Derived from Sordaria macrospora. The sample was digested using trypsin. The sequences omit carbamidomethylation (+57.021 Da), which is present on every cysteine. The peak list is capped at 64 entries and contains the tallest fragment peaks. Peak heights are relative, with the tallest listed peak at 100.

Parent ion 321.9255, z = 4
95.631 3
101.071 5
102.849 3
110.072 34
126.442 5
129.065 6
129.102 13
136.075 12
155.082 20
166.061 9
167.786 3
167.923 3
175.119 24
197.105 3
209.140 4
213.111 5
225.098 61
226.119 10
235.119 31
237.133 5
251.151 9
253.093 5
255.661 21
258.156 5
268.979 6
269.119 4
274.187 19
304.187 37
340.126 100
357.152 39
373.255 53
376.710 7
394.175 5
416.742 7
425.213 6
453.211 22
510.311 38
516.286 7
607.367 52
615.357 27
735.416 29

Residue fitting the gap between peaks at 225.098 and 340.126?
It works out to 115.028, which fits aspartate (D) (residue mass 115.027).

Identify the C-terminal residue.
Arginine, R.

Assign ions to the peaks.
y1 = 175.119 | y2 = 274.187 | y3 = 373.255 | y4 = 510.311 | y4^2 = 255.661 | y5 = 607.367 | y5^2 = 304.187 | y8^2 = 416.742 | b2 = 225.098 | b3 = 340.126 | b4 = 453.211 | a2 = 197.105 | a4 = 425.213 | internal-GA-CO = 101.071 | internal-GA = 129.065 | internal-PG = 155.082 | internal-HV-CO = 209.140 | internal-PGA = 226.119 | internal-PH = 235.119 | internal-HV = 237.133 | internal-HD = 253.093 | Imm-H = 110.072

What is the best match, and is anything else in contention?
SHDIPGAPHVVR 99%

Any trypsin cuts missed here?
No.

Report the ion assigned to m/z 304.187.
m/z 304.187 corresponds to y5^2, i.e. the last 5 residues (PHVVR), charge 2+.